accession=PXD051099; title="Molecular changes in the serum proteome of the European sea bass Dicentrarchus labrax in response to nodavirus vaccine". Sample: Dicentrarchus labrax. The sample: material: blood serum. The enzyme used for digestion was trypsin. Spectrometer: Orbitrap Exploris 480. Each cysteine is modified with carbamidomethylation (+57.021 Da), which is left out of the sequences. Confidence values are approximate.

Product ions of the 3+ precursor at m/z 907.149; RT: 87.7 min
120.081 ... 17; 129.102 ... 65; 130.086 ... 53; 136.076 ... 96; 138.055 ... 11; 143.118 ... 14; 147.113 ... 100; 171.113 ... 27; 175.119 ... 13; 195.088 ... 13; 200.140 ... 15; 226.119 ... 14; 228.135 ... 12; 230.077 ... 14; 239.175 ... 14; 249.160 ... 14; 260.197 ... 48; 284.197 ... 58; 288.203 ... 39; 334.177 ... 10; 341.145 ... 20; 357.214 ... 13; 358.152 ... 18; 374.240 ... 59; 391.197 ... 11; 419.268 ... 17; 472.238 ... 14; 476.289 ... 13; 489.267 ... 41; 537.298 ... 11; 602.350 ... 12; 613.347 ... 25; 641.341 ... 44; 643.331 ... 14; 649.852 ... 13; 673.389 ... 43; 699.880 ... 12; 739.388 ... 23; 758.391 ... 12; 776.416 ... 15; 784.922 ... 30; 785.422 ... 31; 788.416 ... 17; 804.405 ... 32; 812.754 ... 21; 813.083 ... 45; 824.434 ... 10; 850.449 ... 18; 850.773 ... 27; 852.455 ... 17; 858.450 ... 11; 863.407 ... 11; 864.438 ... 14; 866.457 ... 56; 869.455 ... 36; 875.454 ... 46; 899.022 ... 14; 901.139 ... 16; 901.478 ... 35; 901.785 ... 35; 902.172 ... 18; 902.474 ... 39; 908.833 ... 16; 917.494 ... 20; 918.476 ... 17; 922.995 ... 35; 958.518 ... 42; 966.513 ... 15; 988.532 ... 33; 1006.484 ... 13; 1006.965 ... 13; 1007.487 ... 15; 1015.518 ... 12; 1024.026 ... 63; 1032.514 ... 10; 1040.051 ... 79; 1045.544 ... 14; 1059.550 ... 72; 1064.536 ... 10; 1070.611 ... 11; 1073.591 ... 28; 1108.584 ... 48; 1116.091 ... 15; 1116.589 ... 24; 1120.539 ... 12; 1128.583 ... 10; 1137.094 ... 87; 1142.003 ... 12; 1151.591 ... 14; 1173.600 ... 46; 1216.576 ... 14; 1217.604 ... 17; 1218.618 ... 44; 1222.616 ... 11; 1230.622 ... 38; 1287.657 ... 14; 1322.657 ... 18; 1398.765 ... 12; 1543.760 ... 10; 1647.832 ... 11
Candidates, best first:
  LGLYGHYIRPQVGNYLSDAIDNIK (strong)
Molecular formula: C124H191N33O36 | Monoisotopic mass: 2718.4129 Da | Cleavages seen: 21 of 23 | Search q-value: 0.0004 | Source protein: Apolipoprotein A-II (apoa2, A0A8C4DAE6) | Residues: 110-133 | Observed mass: 2718.425 Da | Specificity: one end was not made by the enzyme
Identified fragments: 129.102 [y1-18]; 130.086 [y1-17]; 136.076 [imm. Y]; 143.118 [a2]; 147.113 [y1]; 171.113 [b2]; 195.088 [GH internal]; 200.140 [QV-28 internal]; 226.119 [PQ internal]; 228.135 [QV internal]; 230.077 [DN internal]; 260.197 [y2]; 284.197 [b3]; 334.177 [GLY internal]; 357.214 [y3-17]; 358.152 [YGH internal]; 374.240 [y3]; 391.197 [NYL internal]; 472.238 [y4-17]; 489.267 [y4]; 537.298 [b9^2]; 602.350 [y5]; 613.347 [a6]; 641.341 [b6]; 649.852 [b11^2]; 673.389 [y6]; 776.416 [b14-17^2]; 784.922 [b14^2]; 785.422 [b14^2 13C]; 788.416 [y7]; 804.405 [b7]; 812.754 [y21^3]; 813.083 [y21^3 13C]; 850.449 [y22^3]; 866.457 [b15^2]; 869.455 [y23^3]; 875.454 [y8]; 901.139 [precursor-18^3]; 901.478 [precursor-17^3]; 917.494 [b8]; 922.995 [b16^2]; 958.518 [y17^2]; 966.513 [b17^2]; 988.532 [y9]; 1015.518 [b18-17^2]; 1024.026 [b18^2]; 1040.051 [y18^2]; 1059.550 [b19^2]; 1073.591 [b9]; 1108.584 [y19^2]; 1116.091 [b20^2]; 1116.589 [b20^2 13C]; 1128.583 [y20-17^2]; 1137.094 [y20^2]; 1151.591 [y10]; 1173.600 [b21^2]; 1218.618 [y21^2]; 1230.622 [b22^2]; 1322.657 [y12]